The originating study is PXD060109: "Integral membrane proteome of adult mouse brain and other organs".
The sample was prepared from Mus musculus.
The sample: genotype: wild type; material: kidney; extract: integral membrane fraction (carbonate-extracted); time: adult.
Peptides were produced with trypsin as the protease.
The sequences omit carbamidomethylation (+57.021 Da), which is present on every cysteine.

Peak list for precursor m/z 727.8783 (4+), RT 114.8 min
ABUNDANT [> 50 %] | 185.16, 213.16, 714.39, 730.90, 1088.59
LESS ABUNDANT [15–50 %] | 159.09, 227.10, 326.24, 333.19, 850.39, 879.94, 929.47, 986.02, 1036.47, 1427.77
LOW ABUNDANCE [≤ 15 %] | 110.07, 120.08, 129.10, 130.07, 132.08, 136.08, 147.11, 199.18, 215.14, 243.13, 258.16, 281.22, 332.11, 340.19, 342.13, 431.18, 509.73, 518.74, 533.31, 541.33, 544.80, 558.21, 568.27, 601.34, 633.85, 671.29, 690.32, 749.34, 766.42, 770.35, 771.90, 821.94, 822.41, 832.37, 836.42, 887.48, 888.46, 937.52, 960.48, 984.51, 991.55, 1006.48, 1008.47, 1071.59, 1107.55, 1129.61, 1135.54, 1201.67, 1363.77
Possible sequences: {"RPFSTCTWVIEAPPHQQVQITVWK": "highly likely, 90%"}
Modified residues: only the fixed ones; Elemental formula: C134H202N36O35S; Theoretical neutral mass: 2907.4854 Da; Precursor error: -0.4 ppm; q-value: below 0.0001; Precursor neutral mass: 2907.484 Da; Residues whose order the peaks leave open: R1-C6, I10-E11, H15-I20, T21-V22
Interpreted peaks: 110.07 is immonium H, 120.08 is immonium F, 129.10 is y1-18, 147.11 is y1, 159.09 is immonium W, 333.19 is y2, 509.73 is b8-18(2+), 518.74 is b8(2+), 533.31 is y4, 568.27 is b9(2+), 633.85 is y10(2+), 730.90 is y12(2+), 749.34 is b6, 766.42 is y13(2+), 821.94 is y14-18(2+), 832.37 is b7-18, 850.39 is b7, 887.48 is y15(2+), 1008.47 is a8, 1036.47 is b8, 1071.59 is y18-18(2+), 1107.55 is a9, 1135.54 is b9
Another precursor seems to contribute: VLIVSEDPELPYMRPPLSK, 3+, precursor 728.40. Ions: 213.16 is b2, 326.24 is b3, 541.33 is y5, 1088.59 is y9, 1201.67 is y10, 1427.77 is y12